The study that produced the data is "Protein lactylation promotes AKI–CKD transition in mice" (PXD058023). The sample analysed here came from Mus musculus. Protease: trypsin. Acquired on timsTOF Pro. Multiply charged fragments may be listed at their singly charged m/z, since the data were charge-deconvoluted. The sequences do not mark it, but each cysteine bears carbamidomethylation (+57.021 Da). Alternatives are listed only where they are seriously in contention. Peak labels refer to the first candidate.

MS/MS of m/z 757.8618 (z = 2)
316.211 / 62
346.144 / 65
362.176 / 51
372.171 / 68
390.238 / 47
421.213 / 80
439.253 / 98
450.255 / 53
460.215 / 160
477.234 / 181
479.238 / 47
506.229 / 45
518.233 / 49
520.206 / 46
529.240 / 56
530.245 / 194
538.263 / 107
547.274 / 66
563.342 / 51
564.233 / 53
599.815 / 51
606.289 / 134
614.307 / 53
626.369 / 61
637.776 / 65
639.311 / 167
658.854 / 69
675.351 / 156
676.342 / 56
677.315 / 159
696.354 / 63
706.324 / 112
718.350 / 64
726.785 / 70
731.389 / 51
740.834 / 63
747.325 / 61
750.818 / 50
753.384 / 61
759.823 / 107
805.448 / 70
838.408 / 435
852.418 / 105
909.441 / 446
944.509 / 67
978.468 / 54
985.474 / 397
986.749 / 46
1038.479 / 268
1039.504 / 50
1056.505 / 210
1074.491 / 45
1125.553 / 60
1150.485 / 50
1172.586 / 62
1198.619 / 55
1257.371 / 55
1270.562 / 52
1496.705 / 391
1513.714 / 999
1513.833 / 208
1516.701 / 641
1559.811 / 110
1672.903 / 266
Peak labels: y4 (538.263) | y5 +T (639.311) | y7 +NV (852.418) | y8 +G (909.441) | y9 +E (1038.479) | b3 +FDK[hydroxyisobutyryl] (477.234) | b3-17 (460.215)
Interpretation: FDK[hydroxyisobutyryl]EGNVTSFER, 0.40
Measured neutral mass: 1513.709 Da